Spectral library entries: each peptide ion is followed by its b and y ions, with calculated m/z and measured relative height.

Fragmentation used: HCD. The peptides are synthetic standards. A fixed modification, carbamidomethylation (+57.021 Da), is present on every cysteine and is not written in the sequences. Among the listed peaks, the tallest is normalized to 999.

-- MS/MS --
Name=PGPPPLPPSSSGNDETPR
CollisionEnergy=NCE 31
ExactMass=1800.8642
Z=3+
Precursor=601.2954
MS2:
155.081 / 203 b2, 175.119 / 605 y1, 252.134 / 87 b3, 272.172 / 225 y2,
349.187 / 217 b4, 438.196 / 53 y8^2, 502.262 / 44 y4, 559.324 / 888 b6,
573.755 / 250 y11^2, 617.289 / 155 y5, 622.281 / 999 y12^2, 656.377 / 6 b7,
727.350 / 31 y14^2, 731.332 / 36 y6, 753.429 / 7 b8, 775.876 / 23 y15^2,
788.353 / 95 y7, 852.913 / 20 y17^2, 875.385 / 132 y8, 962.417 / 30 y9,
1014.525 / 7 b11, 1049.449 / 93 y10, 1071.547 / 4 b12, 1146.502 / 207 y11,
1243.555 / 19 y12

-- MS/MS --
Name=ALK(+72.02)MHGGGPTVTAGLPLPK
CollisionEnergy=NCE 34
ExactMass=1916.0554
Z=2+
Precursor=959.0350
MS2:
147.113 / 403 y1, 185.128 / 24 b2, 244.166 / 999 y2, 357.250 / 32 y3,
385.245 / 277 b3, 454.302 / 394 y4, 624.408 / 45 y6, 653.344 / 113 b5,
675.845 / 66 b14^2, 695.445 / 36 y7, 701.396 / 128 y15^2, 710.365 / 88 b6,
766.916 / 39 y16^2, 767.387 / 37 b7, 796.493 / 67 y8, 824.408 / 97 b8,
866.974 / 57 y17^2, 1022.509 / 89 b10, 1093.662 / 42 y11, 1121.577 / 92 b11,
1207.704 / 69 y13, 1264.726 / 268 y14, 1293.662 / 51 b13, 1350.683 / 168 b14,
1401.785 / 116 y15, 1463.767 / 250 b15, 1673.904 / 104 b17

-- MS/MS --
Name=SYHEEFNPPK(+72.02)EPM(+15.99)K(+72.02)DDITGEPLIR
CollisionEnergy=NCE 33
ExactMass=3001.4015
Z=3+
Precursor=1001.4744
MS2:
175.119 / 522 y1, 288.203 / 188 y2, 498.340 / 999 y4, 627.382 / 73 y5,
684.404 / 552 y6, 785.452 / 806 y7, 898.536 / 579 y8, 1013.563 / 699 y9,
1128.589 / 816 y10

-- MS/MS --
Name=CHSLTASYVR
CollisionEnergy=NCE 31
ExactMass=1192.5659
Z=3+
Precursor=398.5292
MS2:
175.119 / 530 y1, 219.129 / 60 y3^2, 249.610 / 6 b4^2, 262.645 / 54 y4^2,
274.187 / 586 y2, 298.097 / 478 b2, 300.134 / 193 b5^2, 335.652 / 20 b6^2,
348.687 / 54 y6^2, 379.169 / 11 b7^2, 385.129 / 179 b3, 437.251 / 492 y3,
498.213 / 162 b4, 517.275 / 12 y9^2, 524.283 / 999 y4, 595.320 / 474 y5,
599.261 / 213 b5, 670.298 / 102 b6, 696.367 / 91 y6, 757.330 / 21 b7,
896.484 / 8 y8

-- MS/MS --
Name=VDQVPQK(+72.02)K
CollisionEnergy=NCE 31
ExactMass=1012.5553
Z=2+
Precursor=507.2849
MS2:
147.113 / 379 y1, 215.103 / 186 b2, 286.674 / 53 y4^2, 343.161 / 498 b3,
347.229 / 225 y2, 400.237 / 61 y6^2, 442.230 / 63 b4, 475.287 / 49 y3,
539.282 / 14 b5, 572.340 / 999 y4, 667.341 / 3 b6, 671.409 / 146 y5,
799.467 / 30 y6, 867.457 / 22 b7, 914.494 / 114 y7

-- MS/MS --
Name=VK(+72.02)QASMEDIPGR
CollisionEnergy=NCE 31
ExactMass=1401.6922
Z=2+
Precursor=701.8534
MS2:
175.119 / 469 y1, 232.140 / 124 y2, 300.192 / 850 b2, 329.193 / 999 y3,
428.250 / 242 b3, 442.277 / 430 y4, 499.287 / 175 b4, 552.261 / 11 y10^2,
557.304 / 146 y5, 586.320 / 75 b5, 614.798 / 78 b11^2, 686.347 / 135 y6,
717.360 / 50 b6, 817.387 / 221 y7, 846.403 / 37 b7, 904.419 / 468 y8,
961.430 / 29 b8, 975.456 / 641 y9, 1103.515 / 722 y10, 1171.566 / 33 b10

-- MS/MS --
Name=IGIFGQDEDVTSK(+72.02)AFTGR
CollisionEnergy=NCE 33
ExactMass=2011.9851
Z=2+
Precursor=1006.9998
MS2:
171.113 / 168 b2, 175.119 / 152 y1, 232.140 / 213 y2, 284.197 / 392 b3,
333.188 / 307 y3, 431.265 / 37 b4, 480.257 / 361 y4, 488.287 / 23 b5,
551.294 / 480 y5, 616.345 / 40 b6, 751.410 / 241 y6, 838.442 / 531 y7,
865.405 / 33 y15^2, 939.489 / 999 y8, 975.442 / 56 b9, 1038.558 / 516 y9,
1074.510 / 21 b10, 1153.585 / 542 y10, 1282.627 / 547 y11, 1397.654 / 786 y12,
1525.713 / 170 y13, 1582.734 / 740 y14, 1729.803 / 199 y15

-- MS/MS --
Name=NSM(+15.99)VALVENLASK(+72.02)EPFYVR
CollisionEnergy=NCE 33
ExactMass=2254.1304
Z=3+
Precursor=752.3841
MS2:
175.119 / 297 y1, 202.082 / 39 b2, 274.187 / 94 y2, 341.190 / 79 y5^2,
349.118 / 171 b3, 437.251 / 109 y3, 448.186 / 133 b4, 519.223 / 110 b5,
584.319 / 49 y4, 632.307 / 225 b6, 681.372 / 999 y5, 731.376 / 163 b7,
810.414 / 362 y6, 860.418 / 113 b8, 974.461 / 144 b9, 1010.531 / 241 y7,
1087.545 / 50 b10, 1097.563 / 827 y8, 1168.600 / 458 y9, 1281.684 / 56 y10,
1395.727 / 50 y11

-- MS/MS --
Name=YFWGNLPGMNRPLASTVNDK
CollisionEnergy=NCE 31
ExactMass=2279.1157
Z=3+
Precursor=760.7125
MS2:
147.113 / 298 y1, 262.140 / 246 y2, 311.139 / 326 b2, 332.169 / 3 y6^2,
376.183 / 319 y3, 475.251 / 56 y4, 497.218 / 25 b3, 550.807 / 20 y10^2,
554.240 / 111 b4, 576.299 / 50 y5, 607.828 / 25 y11^2, 663.331 / 67 y6,
668.283 / 67 b5, 668.816 / 14 b11^2, 701.859 / 84 y13^2, 734.368 / 90 y7,
750.385 / 999 y14^2, 781.367 / 67 b6, 806.927 / 173 y15^2, 809.403 / 29 b14^2,
847.452 / 19 y8, 863.949 / 121 y16^2, 878.420 / 17 b7, 892.460 / 533 y17^2,
903.443 / 6 b16^2, 944.505 / 42 y9, 985.499 / 503 y18^2, 1009.999 / 8 b18^2,
1059.033 / 52 y19^2, 1067.512 / 19 b19^2, 1100.606 / 23 y10, 1214.649 / 37 y11,
1336.625 / 30 b11, 1345.689 / 6 y12, 1402.711 / 25 y13, 1499.763 / 181 y14,
1612.848 / 4 y15, 1726.891 / 6 y16, 1783.912 / 6 y17

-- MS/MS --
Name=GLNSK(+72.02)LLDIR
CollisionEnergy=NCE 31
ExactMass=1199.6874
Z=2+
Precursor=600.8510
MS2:
171.113 / 313 b2, 175.119 / 287 y1, 285.156 / 89 b3, 288.203 / 999 y2,
372.188 / 41 b4, 403.230 / 263 y3, 457.253 / 12 b8^2, 458.777 / 24 y7^2,
515.798 / 14 y8^2, 516.314 / 254 y4, 572.304 / 32 b5, 629.398 / 577 y5,
798.472 / 5 b7, 829.514 / 225 y6, 913.499 / 1 b8, 916.546 / 371 y7,
1026.583 / 8 b9, 1030.589 / 265 y8

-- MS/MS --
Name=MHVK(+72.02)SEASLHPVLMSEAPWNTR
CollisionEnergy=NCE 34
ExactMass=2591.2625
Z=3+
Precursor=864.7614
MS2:
175.119 / 284 y1, 269.107 / 990 b2, 368.175 / 375 b3, 568.291 / 177 b4,
596.793 / 112 b10^2, 673.342 / 241 y5, 700.853 / 58 y12^2, 744.379 / 226 y6,
769.383 / 65 y13^2, 784.366 / 95 b6, 855.403 / 127 b7, 873.421 / 109 y7,
942.435 / 131 b8, 960.453 / 296 y8, 1012.997 / 84 y18^2, 1055.519 / 121 b9,
1091.494 / 362 y9, 1113.055 / 138 y19^2, 1162.589 / 141 y20^2, 1192.578 / 131 b10,
1204.578 / 428 y10, 1303.646 / 117 y11, 1400.699 / 999 y12